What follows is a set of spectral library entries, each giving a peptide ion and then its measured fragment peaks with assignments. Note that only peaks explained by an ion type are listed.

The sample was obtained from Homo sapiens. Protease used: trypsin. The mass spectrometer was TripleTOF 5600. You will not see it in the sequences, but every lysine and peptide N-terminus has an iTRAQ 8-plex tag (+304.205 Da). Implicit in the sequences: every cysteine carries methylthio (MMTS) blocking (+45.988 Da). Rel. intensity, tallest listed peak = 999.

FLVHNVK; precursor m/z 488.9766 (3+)
-----
[110.071 868] "immonium H"
[252.109 156] "int HN"
[305.210 175] "tag ion"
[351.179 52] "int VHN"
[424.285 180] "a(1)"
[451.316 487] "y(1)"
[452.278 999] "b(1)"
[537.365 150] "a(2)"
[550.388 167] "y(2)"
[565.359 882] "b(2)"
[636.439 131] "a(3)"
[647.399 39] "y(3)-NH3"
[664.424 790] "b(3)"
[801.491 150] "b(4)"
[915.542 84] "b(5)"
-----
Reliability: 99%

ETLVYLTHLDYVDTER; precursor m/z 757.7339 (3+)
-----
[110.073 907] "immonium H"
[136.077 999] "immonium Y"
[158.093 229] "y(1)-NH3"
[175.118 456] "y(1)"
[304.166 162] "y(2)"
[305.213 439] "tag ion"
[405.211 583] "y(3)"
[434.259 327] "b(1)"
[535.308 454] "b(2)"
[620.390 292] "a(3)"
[630.385 252] "b(3)-H2O"
[747.443 810] "b(4)"
[782.375 518] "y(6)"
[897.386 326] "y(7)"
[910.506 227] "b(5)"
[1010.460 423] "y(8)"
[1106.650 182] "b(7)-H2O"
-----
Reliability: 99%

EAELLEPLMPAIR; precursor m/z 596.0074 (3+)
-----
[102.056 68] "immonium E"
[175.118 117] "y(1)"
[211.142 136] "int PL"
[243.134 49] "int EL"
[282.180 103] "int PAI"
[434.253 209] "b(1)"
[439.266 87] "y(4)-NH3"
[456.298 303] "y(4)"
[505.288 158] "b(2)"
[587.328 185] "y(5)"
[606.340 91] "a(3)"
[634.333 800] "b(3)"
[729.414 33] "b(4)-H2O"
[747.414 343] "b(4)"
[797.472 999] "y(7)"
[908.497 25] "y(8)-H2O"
[926.516 107] "y(8)"
[989.545 83] "b(6)"
[1039.590 19] "y(9)"
-----
Reliability: 99%

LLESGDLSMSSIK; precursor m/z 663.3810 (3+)
-----
[305.212 438] "tag ion"
[418.293 695] "b(1)"
[451.315 999] "y(1)"
[531.383 168] "b(2)"
[564.404 169] "y(2)"
[651.440 169] "y(3)"
[660.429 168] "b(3)"
[738.453 105] "y(4)"
[919.494 300] "b(6)"
[1032.579 105] "b(7)"
[1101.617 210] "b(8)-H2O"
-----
Reliability: 99%